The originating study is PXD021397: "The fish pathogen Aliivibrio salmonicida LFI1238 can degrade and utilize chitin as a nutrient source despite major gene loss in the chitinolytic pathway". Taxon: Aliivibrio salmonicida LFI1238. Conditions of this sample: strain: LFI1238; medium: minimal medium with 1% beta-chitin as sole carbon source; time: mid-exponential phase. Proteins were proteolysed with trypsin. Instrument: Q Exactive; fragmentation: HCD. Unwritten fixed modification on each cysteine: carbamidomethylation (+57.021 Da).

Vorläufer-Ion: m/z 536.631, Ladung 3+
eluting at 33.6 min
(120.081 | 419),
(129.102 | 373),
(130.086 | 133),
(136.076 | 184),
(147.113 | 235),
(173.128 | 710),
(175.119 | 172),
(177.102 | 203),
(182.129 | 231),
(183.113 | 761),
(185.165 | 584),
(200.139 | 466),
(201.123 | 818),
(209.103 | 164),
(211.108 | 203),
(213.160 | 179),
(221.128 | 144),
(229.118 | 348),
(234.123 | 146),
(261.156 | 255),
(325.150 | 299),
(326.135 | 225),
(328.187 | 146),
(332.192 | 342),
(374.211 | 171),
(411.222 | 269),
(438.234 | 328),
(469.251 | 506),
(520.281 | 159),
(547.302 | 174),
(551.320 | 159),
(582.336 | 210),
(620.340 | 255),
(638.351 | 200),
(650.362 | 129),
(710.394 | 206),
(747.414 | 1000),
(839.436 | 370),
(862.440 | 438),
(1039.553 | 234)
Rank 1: QVDLLSLEQIHANK
Estimated probability: 0.99
Modified residues: none
Calculated monoisotopic mass: 1606.8679 Da
From protein: Geranyltranstransferase (ispA, B6EIA8)
Residues: 170-183
Protein's organism: Aliivibrio salmonicida
Neutral mass: 1606.871 Da
Order not shown by the fragments: Q1-L5, S6-L7
Assignments: {"y4": 469.251, "a2": 200.139, "y1-H2O": 129.102, "y7": 839.436, "y3": 332.192, "b4-H2O": 438.234, "b3-H2O": 325.150, "y2": 261.156, "y1": 147.113, "y9": 1039.553, "b3-NH3": 326.135, "y5": 582.336, "y6": 710.394, "b2-NH3": 211.108, "b6-H2O": 638.351, "y9++": 520.281, "b5-H2O": 551.320, "internal VDL": 328.187, "y1-NH3": 130.086}